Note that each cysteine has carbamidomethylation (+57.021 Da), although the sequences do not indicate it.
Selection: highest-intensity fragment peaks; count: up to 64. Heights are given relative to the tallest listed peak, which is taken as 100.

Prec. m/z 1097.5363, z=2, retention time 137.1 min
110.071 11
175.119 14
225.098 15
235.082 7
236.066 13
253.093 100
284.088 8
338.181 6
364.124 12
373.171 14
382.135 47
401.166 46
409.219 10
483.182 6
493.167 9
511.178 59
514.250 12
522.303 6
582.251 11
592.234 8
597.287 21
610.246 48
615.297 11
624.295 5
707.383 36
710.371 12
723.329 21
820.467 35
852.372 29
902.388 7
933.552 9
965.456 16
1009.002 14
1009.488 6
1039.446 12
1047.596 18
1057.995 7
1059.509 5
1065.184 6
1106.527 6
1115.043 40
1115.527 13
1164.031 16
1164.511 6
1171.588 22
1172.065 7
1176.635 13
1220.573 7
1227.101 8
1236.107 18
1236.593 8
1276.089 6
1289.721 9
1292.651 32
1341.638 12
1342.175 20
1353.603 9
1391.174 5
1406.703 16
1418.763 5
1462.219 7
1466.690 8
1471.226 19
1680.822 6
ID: (+27.99)-GTDVITLLNTVHYDSDQFK
Conf.: 35%
Other possibilities: other, probability 65%
Measured neutral mass: 2193.058 Da
Labelled peaks: 110.071 (H immonium), 284.088 (b(3)-H2O), 373.171 (a(4)), 401.166 (b(4)), 514.250 (b(5)), 597.287 (b(6)-H2O), 615.297 (b(6)), 624.295 (y(5)), 710.371 (b(7)-H2O), 902.388 (y(7)), 1039.446 (y(8)), 1353.603 (y(11)), 1466.690 (y(12)), 1680.822 (y(14))

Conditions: Taxon: Mus musculus. The sample: genotype: wild type; material: lung; extract: integral membrane fraction (carbonate-extracted); time: adult. Protein digestion was performed with trypsin.